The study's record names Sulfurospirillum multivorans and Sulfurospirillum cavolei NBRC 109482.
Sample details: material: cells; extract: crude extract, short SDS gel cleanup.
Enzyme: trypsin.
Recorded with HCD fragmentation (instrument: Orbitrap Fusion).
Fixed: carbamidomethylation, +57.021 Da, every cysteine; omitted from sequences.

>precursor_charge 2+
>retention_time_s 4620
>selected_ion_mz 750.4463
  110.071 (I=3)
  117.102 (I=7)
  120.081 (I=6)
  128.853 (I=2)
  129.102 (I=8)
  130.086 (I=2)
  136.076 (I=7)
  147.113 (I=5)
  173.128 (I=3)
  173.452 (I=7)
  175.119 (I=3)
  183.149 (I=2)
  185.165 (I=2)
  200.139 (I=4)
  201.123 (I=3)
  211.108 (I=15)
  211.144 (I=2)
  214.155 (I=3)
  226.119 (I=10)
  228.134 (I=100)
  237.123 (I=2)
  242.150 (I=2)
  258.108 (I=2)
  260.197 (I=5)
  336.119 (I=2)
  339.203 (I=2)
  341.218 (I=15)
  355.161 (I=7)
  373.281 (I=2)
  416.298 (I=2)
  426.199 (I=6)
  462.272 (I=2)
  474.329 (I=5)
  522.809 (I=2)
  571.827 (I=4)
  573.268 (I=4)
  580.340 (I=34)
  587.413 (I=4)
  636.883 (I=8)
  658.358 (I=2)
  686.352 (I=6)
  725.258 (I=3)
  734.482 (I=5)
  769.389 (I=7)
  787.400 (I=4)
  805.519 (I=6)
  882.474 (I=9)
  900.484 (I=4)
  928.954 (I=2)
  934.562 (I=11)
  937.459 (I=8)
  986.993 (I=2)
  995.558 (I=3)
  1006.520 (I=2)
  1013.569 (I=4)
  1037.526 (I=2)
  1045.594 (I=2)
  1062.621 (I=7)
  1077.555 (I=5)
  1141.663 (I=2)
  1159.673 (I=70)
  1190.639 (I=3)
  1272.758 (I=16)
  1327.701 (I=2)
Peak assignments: immonium F at 120.08; y1-18 at 129.10; y1-17 at 130.09; y1 at 147.11; internal LP-28 at 183.15; a2 at 200.14; b2-17 at 211.11; internal LP at 211.14; internal QL-28 at 214.16; internal PQ at 226.12; b2 at 228.13; internal QL at 242.15; internal QE at 258.11; y2 at 260.20; internal QLP at 339.20; b3 at 341.22; internal PQE at 355.16; y3 at 373.28; internal PQEA at 426.20; y4 at 474.33; y9-18^2+ at 522.81; y10-17^2+ at 571.83; internal PQEAF at 573.27; y10^2+ at 580.34; y5 at 587.41; y11^2+ at 636.88; internal PQEAFL at 686.35; y6 at 734.48; y7 at 805.52; y8 at 934.56; y9-17 at 1045.59; y9 at 1062.62; y10-18 at 1141.66; y10 at 1159.67; y11 at 1272.76
Putative peptide: VQLPQEAFLTILK
Est. probability: 99%
Modified residues: none; Molecular formula: C71H118N16O19; Error: +1.4 ppm; Share of listed intensity explained: 78%; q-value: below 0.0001; Taxon: Sulfurospirillum multivorans; Precursor neutral mass: 1498.878 Da; Order not fixed by the main ion series: V1-Q2